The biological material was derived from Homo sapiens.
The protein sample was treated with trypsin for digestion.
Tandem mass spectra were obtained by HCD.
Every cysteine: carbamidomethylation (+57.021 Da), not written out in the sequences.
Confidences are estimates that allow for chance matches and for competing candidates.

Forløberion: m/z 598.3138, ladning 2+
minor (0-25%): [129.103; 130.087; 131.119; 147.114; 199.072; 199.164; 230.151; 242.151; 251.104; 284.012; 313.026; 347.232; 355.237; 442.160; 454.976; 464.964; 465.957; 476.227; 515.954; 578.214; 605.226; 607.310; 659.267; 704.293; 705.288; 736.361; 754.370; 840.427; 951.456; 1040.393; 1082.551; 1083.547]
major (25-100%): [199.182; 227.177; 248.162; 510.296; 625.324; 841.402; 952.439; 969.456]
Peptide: LLQSEN(+0.98)YVTK [99%]
Formula: C53H86N12O19
Precursor error: -0.1 ppm
Matched intensity: 83%
Protein: Calcium-binding protein 39-like (CAB39L, Q9H9S4)
Position in protein: 216-225
Organism: Homo sapiens
Neutral mass: 1194.613 Da
Marked peaks: y1-H2O 129.10 | y1-NH3 130.09 | y1 147.11 | a2 199.18 | b2 227.18 | y2-H2O 230.15 | LQ internal 242.15 | y2 248.16 | y3 347.23 | b3 355.24 | y8-H2O(2+) 476.23 | y4 510.30 | y5-H2O 607.31 | y5 625.32 | y6-H2O 736.36 | y6 754.37 | y7 841.40 | y8-H2O 951.46 | y8-NH3 952.44 | y8 969.46 | y9 1082.55 | y9 iso1 1083.55